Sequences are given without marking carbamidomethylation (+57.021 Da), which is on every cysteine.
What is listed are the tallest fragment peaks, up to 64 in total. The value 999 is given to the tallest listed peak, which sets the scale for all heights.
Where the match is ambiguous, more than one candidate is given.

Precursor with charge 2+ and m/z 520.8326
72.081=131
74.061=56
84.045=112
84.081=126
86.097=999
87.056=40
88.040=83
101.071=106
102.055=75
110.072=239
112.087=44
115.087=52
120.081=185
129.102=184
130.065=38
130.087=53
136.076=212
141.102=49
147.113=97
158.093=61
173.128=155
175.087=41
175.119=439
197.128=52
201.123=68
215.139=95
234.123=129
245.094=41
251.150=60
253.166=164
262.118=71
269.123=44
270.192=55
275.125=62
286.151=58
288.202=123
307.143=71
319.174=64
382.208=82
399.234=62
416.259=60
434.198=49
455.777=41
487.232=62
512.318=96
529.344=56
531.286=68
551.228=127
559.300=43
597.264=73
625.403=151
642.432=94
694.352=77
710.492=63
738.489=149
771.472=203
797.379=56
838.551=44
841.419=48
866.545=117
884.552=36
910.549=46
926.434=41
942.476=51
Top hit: LRELLIQR (very strong)
Intensity explained: 50%
Bonds covered: 6 of 7
From protein: Coronin-2A (Coro2a, Q8C0P5)
Position in protein: 496-503
Organism: Mus musculus
Residues whose order the peaks leave open: L1-R2
Identified fragments:
mz,ion
175.119,y1
416.259,y3
529.344,y4
642.432,y5
771.472,y6
270.192,b2
399.234,b3
512.318,b4
625.403,b5
738.489,b6
866.545,b7
158.093,y1-NH3
286.151,y2-NH3
910.549,y7-NH3
455.777,y7-NH3 2+
253.166,b2-NH3
382.208,b3-NH3
710.492,a6
838.551,a7
84.045,imm. E-H2O
86.097,imm. L/I
101.071,imm. Q
102.055,imm. E
112.087,imm. R-NH3

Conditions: Sample species: Mus musculus. The sample: material: whole brain lysate immunoprecipitate; treatment: control IgG IP; extract: gel plug in-gel tryptic digest. Peptides were produced with trypsin as the protease. Instrument: Q Exactive Plus.